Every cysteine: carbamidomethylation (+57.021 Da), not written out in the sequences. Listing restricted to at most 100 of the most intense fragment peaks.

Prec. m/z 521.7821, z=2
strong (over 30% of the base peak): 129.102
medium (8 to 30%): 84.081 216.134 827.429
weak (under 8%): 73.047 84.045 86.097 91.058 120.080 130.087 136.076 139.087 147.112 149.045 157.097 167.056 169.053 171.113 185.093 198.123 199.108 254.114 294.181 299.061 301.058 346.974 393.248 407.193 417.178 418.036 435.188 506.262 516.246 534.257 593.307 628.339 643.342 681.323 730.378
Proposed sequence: SKPSSYVFK (confident)
Formula: C49H75N11O14
Theoretical neutral mass: 1041.5495 Da
Intensity explained: 81%
Cleavages seen: 6 of 8
Organism: Leishmania tarentolae
Observed mass: 1041.550 Da
Order taken from the database: S1-K2, S5-Y6
Fragment matches: 129.10 [y1-H2O]; 827.43 [y7]; 84.08 [imm. K-NH3]; 216.13 [b2]; 198.12 [b2-H2O]; 435.19 [int. PSSY]; 147.11 [y1]; 534.26 [int. PSSYV]; 294.18 [y2]; 730.38 [y6]; 136.08 [imm. Y]; 130.09 [y1-NH3]; 681.32 [int. PSSYVF]; 120.08 [imm. F]; 393.25 [y3]; 199.11 [b2-NH3]; 643.34 [y5]

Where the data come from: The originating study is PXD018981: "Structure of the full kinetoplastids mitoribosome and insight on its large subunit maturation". Organisms in this study: Leishmania tarentolae and Trypanosoma cruzi cruzi. The enzyme used for digestion was trypsin. Instrument for these spectra: Q Exactive.